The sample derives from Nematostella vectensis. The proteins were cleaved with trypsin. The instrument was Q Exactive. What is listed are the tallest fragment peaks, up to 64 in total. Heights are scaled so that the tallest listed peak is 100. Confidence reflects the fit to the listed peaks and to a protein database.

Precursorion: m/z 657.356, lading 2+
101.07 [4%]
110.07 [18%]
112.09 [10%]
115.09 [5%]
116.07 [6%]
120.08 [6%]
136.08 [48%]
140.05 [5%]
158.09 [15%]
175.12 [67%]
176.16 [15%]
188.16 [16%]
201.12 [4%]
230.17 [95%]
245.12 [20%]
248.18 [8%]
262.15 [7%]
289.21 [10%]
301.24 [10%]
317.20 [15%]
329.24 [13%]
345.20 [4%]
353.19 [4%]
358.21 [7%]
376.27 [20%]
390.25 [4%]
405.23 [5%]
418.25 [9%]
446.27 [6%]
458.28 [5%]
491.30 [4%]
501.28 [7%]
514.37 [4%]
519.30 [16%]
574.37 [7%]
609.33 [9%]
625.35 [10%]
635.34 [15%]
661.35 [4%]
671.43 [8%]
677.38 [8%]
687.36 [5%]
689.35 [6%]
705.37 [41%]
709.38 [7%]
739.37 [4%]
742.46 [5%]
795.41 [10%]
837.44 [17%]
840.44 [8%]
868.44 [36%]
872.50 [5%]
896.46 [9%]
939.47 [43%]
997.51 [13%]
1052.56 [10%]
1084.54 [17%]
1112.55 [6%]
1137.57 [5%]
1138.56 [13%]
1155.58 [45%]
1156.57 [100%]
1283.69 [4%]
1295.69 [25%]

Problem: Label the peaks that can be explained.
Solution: 230.17 intact tag; 175.12 y1; 136.08 Y immonium; 939.47 b6; 705.37 b4; 868.44 b5; 245.12 y2-17; 519.30 b3; 317.20 b1; 158.09 y1-17; 997.51 y8; 112.09 R-17 immonium; 289.21 a1; 1052.56 b7; 795.41 y6; 609.33 y5; 418.25 b2; 896.46 y7; 677.38 a4; 840.44 a5; 501.28 b3-18; 262.15 y2; 358.21 y3-17; 446.27 y4; 687.36 b4-18; 201.12 internal LS; 390.25 a2; 491.30 a3

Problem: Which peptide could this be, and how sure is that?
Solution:
#1 [TMT6plex]-STTWYALSR: 99%

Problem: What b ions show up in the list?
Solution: b1, b2, b3, b4, b5, b6 and b7.